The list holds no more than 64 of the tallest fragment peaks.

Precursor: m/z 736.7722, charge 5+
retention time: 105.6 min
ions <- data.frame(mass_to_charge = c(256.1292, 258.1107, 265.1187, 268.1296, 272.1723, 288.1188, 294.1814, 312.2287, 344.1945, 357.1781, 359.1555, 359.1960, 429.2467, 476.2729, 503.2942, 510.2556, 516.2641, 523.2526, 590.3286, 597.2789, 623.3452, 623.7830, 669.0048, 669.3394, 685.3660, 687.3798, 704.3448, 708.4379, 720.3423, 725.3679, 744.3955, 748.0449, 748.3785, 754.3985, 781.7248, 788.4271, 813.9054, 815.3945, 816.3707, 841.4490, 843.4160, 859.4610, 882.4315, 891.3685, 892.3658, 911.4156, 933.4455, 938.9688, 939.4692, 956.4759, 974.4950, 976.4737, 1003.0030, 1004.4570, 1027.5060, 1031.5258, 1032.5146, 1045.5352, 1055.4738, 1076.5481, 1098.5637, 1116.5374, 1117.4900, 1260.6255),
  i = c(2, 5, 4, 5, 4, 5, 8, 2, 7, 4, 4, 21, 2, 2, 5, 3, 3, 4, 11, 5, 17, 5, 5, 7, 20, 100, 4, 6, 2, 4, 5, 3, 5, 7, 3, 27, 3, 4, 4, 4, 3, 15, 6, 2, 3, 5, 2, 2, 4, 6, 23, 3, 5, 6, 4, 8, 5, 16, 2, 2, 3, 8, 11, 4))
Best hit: RNVLSDSRPAMAPGSSHLGAPASTTTAADATPSGSLAR as its M+1 isotope
Chance of being right: 0.90
Modified residues: none
Formula: C151H252N50O55S
Explained intensity: 61%
Bond coverage: 12 of 37
Measured neutral mass: 3678.825 Da (M+1 peak)
Residues the ladder does not order: R1-D6, S7-S16, G19-A20, P21-A27, G34-R38
Identified fragments: 256.13 (internal PAS); 258.11 (internal AAD); 288.12 (internal DAT); 344.19 (y7²⁺); 357.18 (internal PAST); 359.16 (internal TAAD); 429.25 (y4-NH3); 503.29 (y5); 590.33 (y6); 669.00 (b20³⁺); 669.34 (b20³⁺ isotope); 685.37 (b6); 687.38 (y7); 754.40 (b7-H2O); 788.43 (y8); 813.91 (b16²⁺); 841.45 (y9-H2O); 859.46 (y9); 882.43 (b17²⁺); 938.97 (b18²⁺); 939.47 (b18²⁺ isotope); 956.48 (y10-H2O); 974.50 (y10); 1003.00 (b20²⁺); 1027.51 (y11-H2O); 1045.54 (y11); 1098.56 (y12-H2O)

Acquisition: The sample analysed here came from Homo sapiens. Sample conditions: material: cell line; strain: CAOV3. Protein cleavage by trypsin. Frag. method: HCD.